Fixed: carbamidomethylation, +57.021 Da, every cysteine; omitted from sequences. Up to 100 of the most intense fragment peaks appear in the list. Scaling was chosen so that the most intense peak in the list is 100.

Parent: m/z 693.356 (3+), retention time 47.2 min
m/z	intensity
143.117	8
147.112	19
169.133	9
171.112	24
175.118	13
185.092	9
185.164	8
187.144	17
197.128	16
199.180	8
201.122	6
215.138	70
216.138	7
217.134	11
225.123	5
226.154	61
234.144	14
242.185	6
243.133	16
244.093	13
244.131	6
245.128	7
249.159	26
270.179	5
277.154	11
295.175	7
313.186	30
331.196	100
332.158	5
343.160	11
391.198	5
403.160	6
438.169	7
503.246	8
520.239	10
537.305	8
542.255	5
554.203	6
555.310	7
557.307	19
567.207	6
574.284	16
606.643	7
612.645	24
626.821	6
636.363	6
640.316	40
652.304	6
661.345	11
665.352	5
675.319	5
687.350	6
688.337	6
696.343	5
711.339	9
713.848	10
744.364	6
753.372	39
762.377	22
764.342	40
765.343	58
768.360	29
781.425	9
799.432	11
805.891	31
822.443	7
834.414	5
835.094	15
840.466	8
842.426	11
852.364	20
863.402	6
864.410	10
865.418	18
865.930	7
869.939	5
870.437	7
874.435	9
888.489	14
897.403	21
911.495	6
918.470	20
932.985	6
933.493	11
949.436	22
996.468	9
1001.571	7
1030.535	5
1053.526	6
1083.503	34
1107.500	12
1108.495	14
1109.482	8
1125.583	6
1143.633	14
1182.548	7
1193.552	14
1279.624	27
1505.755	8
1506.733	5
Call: EIPKSPFPVSVEGHAGDPSK 99%
Modified residues: none
Chemical formula: C93H144N24O30
Share of listed intensity explained: 56%
Bond coverage: 16 of 19
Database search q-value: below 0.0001
Annotated peaks:
y3	331.196
a2	215.138
internal-PK	226.154
y13^2	640.316
y15-H2O^2	753.372
y11	1083.503
y16^2	805.891
y3-H2O	313.186
y8	768.360
y13	1279.624
y18^3	612.645
y15^2	762.377
y9	897.403
y18^2	918.470
y1	147.112
internal-PKSPF	557.307
b2	243.133
y6	574.284
internal-PV	197.128
y2	234.144
internal-AGD	244.093
b7	799.432
internal-PF-CO	217.134
y14^2	713.848
y10	996.468
internal-PV-CO	169.133
b17^2	874.435
b7-H2O	781.425
y7	711.339
internal-SP	185.092
y5	503.246
b5-H2O	537.305
internal-PF	245.128
y17^2 iso1	870.437
b5	555.310
p-H2O^3	687.350
y17^2	869.939
y11^2	542.255
b2-H2O	225.123
internal-SPF	332.158
Likely co-fragmented peptide: YLNEVPLSCCK, 2+, precursor 691.82. Ions: b2 277.154, b3 391.198, b4 520.239, y4 554.203, y6 764.342, y7 863.402

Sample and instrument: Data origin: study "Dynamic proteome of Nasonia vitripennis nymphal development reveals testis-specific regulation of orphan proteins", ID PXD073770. Taxonomy: Nasonia vitripennis. The peptides result from digestion with trypsin. Instrument of acquisition: Q Exactive HF.